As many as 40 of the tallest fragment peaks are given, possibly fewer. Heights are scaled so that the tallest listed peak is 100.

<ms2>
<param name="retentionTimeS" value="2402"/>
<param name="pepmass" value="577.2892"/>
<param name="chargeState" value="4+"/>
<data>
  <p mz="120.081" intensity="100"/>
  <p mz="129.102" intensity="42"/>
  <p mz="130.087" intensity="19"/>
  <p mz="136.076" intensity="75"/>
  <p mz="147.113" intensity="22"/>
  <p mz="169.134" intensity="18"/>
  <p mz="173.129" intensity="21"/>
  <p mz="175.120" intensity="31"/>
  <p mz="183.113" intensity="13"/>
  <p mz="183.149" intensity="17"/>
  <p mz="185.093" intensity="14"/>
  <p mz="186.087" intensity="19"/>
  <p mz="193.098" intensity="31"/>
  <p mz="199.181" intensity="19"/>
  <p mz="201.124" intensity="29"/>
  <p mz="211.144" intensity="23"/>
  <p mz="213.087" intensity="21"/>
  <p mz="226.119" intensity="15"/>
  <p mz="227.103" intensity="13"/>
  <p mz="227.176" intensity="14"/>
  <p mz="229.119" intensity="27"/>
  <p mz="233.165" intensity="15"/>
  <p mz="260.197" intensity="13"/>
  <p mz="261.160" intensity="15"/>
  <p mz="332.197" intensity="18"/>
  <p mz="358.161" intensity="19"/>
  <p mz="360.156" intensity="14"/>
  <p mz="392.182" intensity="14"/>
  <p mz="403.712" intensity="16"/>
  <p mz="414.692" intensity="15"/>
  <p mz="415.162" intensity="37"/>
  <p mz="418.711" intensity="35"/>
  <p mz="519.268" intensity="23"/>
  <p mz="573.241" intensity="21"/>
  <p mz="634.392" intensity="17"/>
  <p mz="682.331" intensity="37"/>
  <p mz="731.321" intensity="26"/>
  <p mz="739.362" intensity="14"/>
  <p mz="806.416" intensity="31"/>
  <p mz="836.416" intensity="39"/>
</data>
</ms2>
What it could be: {"GHHGDVGAPMADVILPGAAYTEK": 0.90}
Intensity explained: 36%
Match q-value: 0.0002
Source protein: NADH-ubiquinone oxidoreductase 75 kDa subunit, mitochondrial (Ndufs1, Q91VD9)
Measured neutral mass: 2305.128 Da
Termini: one end was not made by the enzyme
Residues whose order the peaks leave open: G1-A8, M10-D12, V13-L15, G17-E22
Peak annotations:
- y1-H2O, 129.102
- y1-NH3, 130.087
- Y immonium, 136.076
- y1, 147.113
- int. GAP, 226.119
- b9(2+), 414.692
- int. PMAD, 415.162
- y8(2+), 418.711
- b12(2+), 573.241
- b8, 731.321
- y7, 739.362
- y8, 836.416

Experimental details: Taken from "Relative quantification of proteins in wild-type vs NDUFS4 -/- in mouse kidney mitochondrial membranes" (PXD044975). The origin of the sample is Mus musculus. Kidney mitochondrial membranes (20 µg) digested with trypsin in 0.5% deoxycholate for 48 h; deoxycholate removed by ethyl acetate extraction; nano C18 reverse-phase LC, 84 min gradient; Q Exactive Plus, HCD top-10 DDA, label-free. The sample: material: kidney mitochondrial membranes; genotype: wild type; health: healthy; time: age 4-5 weeks. The peptides result from digestion with trypsin. Fragmentation was carried out by HCD.